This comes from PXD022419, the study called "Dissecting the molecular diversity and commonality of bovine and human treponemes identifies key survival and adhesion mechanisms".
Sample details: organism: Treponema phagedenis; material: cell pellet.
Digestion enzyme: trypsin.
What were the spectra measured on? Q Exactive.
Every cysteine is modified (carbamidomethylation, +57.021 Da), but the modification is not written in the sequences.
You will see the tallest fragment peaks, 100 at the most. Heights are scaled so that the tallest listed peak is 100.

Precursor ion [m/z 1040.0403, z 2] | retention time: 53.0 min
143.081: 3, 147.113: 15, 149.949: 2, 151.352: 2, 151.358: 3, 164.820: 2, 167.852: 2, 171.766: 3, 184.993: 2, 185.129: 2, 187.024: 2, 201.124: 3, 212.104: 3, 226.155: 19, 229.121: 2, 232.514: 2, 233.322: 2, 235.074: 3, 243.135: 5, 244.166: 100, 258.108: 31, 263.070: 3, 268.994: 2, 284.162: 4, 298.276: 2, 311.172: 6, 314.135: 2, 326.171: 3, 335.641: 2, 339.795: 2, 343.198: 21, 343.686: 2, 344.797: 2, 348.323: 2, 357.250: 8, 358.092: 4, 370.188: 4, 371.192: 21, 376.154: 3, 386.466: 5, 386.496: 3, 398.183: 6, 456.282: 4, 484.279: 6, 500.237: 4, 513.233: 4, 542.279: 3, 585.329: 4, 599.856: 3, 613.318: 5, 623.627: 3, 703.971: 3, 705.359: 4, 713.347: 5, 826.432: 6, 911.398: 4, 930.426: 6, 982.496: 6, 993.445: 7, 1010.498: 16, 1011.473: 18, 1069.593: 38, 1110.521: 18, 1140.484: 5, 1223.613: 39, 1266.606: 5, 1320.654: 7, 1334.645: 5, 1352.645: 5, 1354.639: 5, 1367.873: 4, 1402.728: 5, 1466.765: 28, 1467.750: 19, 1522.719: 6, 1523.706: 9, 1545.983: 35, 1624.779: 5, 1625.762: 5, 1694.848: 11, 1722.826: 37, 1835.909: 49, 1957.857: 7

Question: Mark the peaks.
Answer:
147.113 → y1
244.166 → y2
357.250 → y3
1069.593 → y10
1466.765 → y13
143.081 → b2
258.108 → b3
371.192 → b4
484.279 → b5
613.318 → b6
1010.498 → b9
1320.654 → b12
1522.719 → b14
1722.826 → b16
1835.909 → b17
226.155 → y2-H2O
343.198 → a4
456.282 → a5
585.329 → a6
982.496 → a9
1694.848 → a16
201.124 → internal TV
212.104 → internal PN
243.135 → internal LE
311.172 → internal PNV
398.183 → internal PYH
513.233 → internal PNVSD

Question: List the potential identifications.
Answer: {"AADILEPYHPNVSDTVIPK": 0.99}

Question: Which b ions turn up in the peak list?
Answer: b2, b3, b4, b5, b6, b9, b12, b14, b16 and b17.

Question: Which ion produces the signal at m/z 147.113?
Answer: The peak at m/z 147.113 is assigned to y1, which represents the last residue (K), charge 1+.

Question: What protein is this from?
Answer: ABC transporter, substrate-binding protein, thiB family (FUT82_04110, A0A0B7GV61, Treponema phagedenis), residues 104 to 122.

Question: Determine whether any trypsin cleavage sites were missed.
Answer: No.